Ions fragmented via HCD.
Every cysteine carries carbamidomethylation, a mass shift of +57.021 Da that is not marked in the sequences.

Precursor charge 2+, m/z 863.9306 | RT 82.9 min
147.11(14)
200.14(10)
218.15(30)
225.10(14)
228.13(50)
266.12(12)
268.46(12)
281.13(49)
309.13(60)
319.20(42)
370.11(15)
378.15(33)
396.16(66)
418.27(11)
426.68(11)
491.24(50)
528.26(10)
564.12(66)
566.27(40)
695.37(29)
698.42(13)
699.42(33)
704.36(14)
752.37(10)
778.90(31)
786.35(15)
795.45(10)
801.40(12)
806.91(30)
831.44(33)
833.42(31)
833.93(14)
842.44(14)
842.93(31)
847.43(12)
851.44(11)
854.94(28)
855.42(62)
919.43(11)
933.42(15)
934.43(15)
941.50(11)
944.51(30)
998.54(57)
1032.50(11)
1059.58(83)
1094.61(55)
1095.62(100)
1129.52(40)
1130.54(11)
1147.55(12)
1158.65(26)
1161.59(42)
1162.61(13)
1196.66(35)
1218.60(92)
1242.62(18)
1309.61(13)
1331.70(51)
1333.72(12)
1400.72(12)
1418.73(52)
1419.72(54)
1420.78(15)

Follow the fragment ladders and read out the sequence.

In neutral form, the 2+ precursor at m/z 863.9306 has a mass of 1725.847 Da.

y series from the C-terminal end, starting value H2O + H+ (19.018):
y1 147.11: +128.09 = K
y2 218.15: +71.04 = A
y3 319.20: +101.05 = T
y4 418.27: +99.07 = V
y6 695.37: +277.10 = perhaps N + Y (order unknown)
y8 941.50: +246.13 = perhaps F + V (order unknown)
y9 998.54: +57.04 = G
y10 1161.59: +163.05 = Y
y11 1218.60: +57.01 = G
y12 1331.70: +113.10 = L/I
y13 1418.73: +87.03 = S
The last y ion falls 308.12 short of MH+, which corresponds to an unassigned stretch

The b ions, taken from the N-terminus, build up from a proton (1.007):
b(n) 309.13: +308.12 = an unassigned stretch
b(n) 396.16: +87.03 = S
b(n) 566.27: +170.11 = perhaps A + V, or G + L/I (order unknown)
b(n) 786.35: +220.08 = perhaps G + Y (order unknown)
b(n) 933.42: +147.07 = F

Across the two ladders, b 933.42 to the complement of y 695.37: 99.07 = V

That gives <gap 308.12>SLGYGFV<gap 277.10>VTAK; these steps do not settle the rest. Each L may be isoleucine.

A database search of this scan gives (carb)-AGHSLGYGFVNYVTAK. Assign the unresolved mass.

The gap of 308.12 is (carb)-AGH, calculated 308.123.
The gap of 277.10 is NY, calculated 277.106.
The whole peptide comes to 1725.847 Da, against 1725.847 measured.

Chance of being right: 0.99
Marked peaks: 147.11 -> y(1), 218.15 -> y(2), 319.20 -> y(3), 418.27 -> y(4), 695.37 -> y(6), 941.50 -> y(8), 998.54 -> y(9), 1161.59 -> y(10), 1218.60 -> y(11), 1331.70 -> y(12), 1418.73 -> y(13), 806.91 -> y(15)^2+, 309.13 -> b(3), 396.16 -> b(4), 566.27 -> b(6), 786.35 -> b(8), 933.42 -> b(9), 200.14 -> y(2)-H2O, 1400.72 -> y(13)-H2O, 378.15 -> b(4)-H2O, 491.24 -> b(5)-H2O, 281.13 -> a(3), 855.42 -> precursor-NH3^2+, 225.10 -> internal HS, 934.43 -> b(9) 13C, 1419.72 -> y(13) 13C